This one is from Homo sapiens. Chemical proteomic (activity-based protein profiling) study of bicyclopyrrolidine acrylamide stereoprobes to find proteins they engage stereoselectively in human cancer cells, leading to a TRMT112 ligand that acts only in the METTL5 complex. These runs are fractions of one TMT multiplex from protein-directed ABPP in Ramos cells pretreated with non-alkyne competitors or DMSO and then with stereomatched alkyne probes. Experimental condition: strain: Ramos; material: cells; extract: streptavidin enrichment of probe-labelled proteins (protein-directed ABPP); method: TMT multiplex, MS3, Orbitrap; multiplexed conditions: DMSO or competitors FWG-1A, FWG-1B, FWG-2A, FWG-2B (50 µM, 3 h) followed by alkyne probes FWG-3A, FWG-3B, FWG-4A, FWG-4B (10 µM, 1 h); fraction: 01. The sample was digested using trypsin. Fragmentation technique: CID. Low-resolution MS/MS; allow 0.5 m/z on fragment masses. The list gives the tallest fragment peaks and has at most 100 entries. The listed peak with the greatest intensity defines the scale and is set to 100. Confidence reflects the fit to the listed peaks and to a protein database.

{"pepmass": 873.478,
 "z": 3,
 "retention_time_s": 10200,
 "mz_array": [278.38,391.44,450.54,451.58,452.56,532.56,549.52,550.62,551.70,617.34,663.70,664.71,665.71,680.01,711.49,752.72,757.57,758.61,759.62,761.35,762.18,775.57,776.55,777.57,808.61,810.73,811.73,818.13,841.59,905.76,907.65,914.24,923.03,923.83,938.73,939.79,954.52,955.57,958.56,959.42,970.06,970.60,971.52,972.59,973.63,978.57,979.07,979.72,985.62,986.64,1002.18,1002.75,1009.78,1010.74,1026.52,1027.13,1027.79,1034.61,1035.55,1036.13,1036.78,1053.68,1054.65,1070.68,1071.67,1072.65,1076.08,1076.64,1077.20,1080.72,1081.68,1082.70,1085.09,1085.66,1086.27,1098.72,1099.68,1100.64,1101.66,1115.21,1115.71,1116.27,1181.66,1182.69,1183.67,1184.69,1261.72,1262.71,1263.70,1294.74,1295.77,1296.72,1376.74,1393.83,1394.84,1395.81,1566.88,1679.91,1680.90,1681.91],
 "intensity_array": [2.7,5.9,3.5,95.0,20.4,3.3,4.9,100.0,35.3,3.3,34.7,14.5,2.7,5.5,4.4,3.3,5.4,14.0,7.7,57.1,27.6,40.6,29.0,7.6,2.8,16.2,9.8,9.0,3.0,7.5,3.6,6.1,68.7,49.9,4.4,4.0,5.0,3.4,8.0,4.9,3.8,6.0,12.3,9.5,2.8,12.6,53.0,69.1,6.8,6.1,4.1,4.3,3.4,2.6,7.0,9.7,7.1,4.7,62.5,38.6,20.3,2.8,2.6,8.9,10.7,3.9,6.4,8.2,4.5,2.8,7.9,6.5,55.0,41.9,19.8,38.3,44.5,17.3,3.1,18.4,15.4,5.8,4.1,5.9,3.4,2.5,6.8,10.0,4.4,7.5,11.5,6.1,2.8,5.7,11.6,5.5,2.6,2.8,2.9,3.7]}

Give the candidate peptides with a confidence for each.
YNLPESAPLIYNSFAQFLVK[+304.2071] - almost certain, 99%

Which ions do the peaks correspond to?
- y1 +K[+304.2071], 451.58
- y2 +V, 550.62
- y3 +L, 663.70
- y4 +F, 810.73
- y5 +Q, 938.73
- y6 +A, 1009.78
- y10^2+, 761.35
- y13^2+ +PLI, 923.03
- b2 +YN, 278.38
- b3 +L, 391.44
- b7, 775.57
- b9 +PL, 985.62
- b10 +I, 1098.72
- b17^2+, 978.57
- y2-18, 532.56
- b7-18, 757.57
- b7-17, 758.61
- b10-18, 1080.72
- y1 iso1, 452.56
- y2 iso1, 551.70
- y3 iso1, 664.71
- b7-17 iso1, 759.62
- y4 iso1, 811.73
- y6 iso1, 1010.74

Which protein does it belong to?
5'-nucleotidase domain-containing protein 1 (NT5DC1, Q5TFE4), residues 24 to 43.

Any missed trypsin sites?
It has none.

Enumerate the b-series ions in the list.
b2, b3, b7, b9, b10 and b17.